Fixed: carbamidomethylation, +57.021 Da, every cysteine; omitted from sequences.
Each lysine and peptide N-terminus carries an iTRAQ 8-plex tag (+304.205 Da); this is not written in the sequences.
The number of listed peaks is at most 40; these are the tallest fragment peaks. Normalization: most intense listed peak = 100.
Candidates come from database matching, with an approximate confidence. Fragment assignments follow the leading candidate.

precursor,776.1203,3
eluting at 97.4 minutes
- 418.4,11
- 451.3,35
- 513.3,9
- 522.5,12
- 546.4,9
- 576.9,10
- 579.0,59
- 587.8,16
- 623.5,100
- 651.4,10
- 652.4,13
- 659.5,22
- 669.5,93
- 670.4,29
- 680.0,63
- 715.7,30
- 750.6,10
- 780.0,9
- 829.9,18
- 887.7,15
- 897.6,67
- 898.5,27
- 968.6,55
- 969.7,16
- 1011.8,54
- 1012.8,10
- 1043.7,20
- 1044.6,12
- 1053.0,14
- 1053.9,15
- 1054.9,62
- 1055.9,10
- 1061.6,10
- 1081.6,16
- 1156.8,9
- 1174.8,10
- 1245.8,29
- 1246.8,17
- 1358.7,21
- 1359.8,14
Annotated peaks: 418.4 is b1, 576.9 is b8++, 579.0 is y7-H2O++, 587.8 is y7++, 623.5 is y8++, 680.0 is y9++, 715.7 is y10++, 829.9 is y12++, 897.6 is b5, 968.6 is b6, 969.7 is b6 isotope, 1081.6 is b7, 1174.8 is y7, 1245.8 is y8, 1246.8 is y8 isotope, 1358.7 is y9, 1359.8 is y9 isotope
Peptide: LLHQTALAAFSDFKR [high]
Modifications: only the fixed ones
Calculated monoisotopic mass: 2325.3419 Da
Precursor mass error: -1.2 ppm
Matched intensity: 52%
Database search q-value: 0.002
Source protein: Family with sequence similarity 43, member B (Fam43b, A0ABK0LR17)
Position in protein: 192-206
Precursor neutral mass: 2325.339 Da
Order taken from the database: L2-H3, Q4-T5, A9-R15

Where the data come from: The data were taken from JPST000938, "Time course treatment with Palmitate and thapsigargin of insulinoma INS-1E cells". The sample comes from Rattus rattus. Digestion enzyme: trypsin. MS/MS on LTQ Orbitrap Velos, fragmentation by CID. Low-resolution MS/MS; allow 0.5 m/z on fragment masses.